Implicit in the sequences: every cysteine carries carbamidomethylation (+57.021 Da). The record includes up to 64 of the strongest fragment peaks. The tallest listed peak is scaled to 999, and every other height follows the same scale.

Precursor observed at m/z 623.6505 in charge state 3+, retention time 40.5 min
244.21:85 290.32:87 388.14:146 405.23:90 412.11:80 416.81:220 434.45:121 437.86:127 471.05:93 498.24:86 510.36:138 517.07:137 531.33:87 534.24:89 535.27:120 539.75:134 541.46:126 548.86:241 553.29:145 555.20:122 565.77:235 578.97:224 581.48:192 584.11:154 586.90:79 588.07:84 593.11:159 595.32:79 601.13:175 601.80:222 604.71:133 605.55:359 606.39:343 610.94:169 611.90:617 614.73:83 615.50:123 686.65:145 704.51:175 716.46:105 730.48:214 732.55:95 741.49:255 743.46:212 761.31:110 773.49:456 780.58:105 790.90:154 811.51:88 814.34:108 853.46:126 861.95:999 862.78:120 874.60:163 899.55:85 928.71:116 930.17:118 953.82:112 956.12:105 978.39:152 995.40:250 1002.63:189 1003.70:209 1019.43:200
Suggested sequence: TPGGTYLAAYTGDNVQLK
ID confidence: 0.90
Modified residues: none | Elemental formula: C83H129N21O28 | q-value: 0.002 | Precursor neutral mass: 1867.930 Da | Order not fixed by the main ion series: T1-A8, D13-V15, Q16-L17
Peak annotations:
- b17++, 861.95
- y7+, 773.49
- b15++, 741.49
- b10+, 995.40
- b11++, 548.86
- b9++, 416.81
- b8-H2O+, 743.46
- y8+, 874.60
- y3+, 388.14
- b8+, 761.31
- y6+, 716.46
- b10++, 498.24

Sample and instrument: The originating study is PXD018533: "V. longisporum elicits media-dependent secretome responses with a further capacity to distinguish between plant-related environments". The sample originates from Verticillium longisporum. Sample details: strain: Vl43; material: culture supernatant (exoproteome); medium: simulated xylem medium; time: 4 days in test medium after 4 days pre-culture. Digest: trypsin. Spectra were recorded on LTQ Orbitrap Velos using CID fragmentation. Fragment tolerance: 0.5 m/z.